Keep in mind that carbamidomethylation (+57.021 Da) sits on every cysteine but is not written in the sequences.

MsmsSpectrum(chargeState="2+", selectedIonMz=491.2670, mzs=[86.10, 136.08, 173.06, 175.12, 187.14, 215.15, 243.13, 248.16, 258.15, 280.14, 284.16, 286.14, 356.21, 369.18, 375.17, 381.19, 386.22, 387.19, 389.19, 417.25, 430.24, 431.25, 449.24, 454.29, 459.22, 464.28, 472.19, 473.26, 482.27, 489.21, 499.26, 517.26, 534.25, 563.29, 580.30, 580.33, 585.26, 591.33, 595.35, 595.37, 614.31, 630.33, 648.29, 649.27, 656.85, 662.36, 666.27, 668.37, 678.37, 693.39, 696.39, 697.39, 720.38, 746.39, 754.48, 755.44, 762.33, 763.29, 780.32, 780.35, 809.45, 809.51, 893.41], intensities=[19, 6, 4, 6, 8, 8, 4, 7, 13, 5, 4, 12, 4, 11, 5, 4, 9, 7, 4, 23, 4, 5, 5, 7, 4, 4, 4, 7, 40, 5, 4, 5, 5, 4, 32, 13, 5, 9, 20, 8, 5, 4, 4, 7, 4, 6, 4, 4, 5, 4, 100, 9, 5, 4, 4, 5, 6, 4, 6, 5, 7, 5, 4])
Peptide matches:
1) DGLTISFTK | 98%
Mods: none
Chemical formula: C44H72N10O15
Explained intensity: 41%
Measured neutral mass: 980.519 Da
Residues whose order the peaks leave open: D1-G2, S6-F7, T8-K9
Peak annotations: 248.16 is y(2) | 482.27 is y(4) | 595.35 is y(5) | 696.39 is y(6) | 173.06 is b(2) | 286.14 is b(3) | 387.19 is b(4) | 369.18 is b(4)-18 | 258.15 is a(3) | 86.10 is immonium L/I

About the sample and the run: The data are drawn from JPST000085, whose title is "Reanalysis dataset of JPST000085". The sample material stems from Homo sapiens. Deep single-shot proteome profiling of a human induced pluripotent stem cell line using a two-meter monolithic silica C18 capillary column without prefractionation. There are no experimental groups; runs appear to be repeated analyses of three samples. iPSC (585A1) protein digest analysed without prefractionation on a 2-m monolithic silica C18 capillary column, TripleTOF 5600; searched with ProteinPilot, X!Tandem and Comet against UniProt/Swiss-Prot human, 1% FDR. Sample details: strain: 585A1 induced pluripotent stem cell line; material: cells. The protease used was trypsin. Recorded on TripleTOF 5600.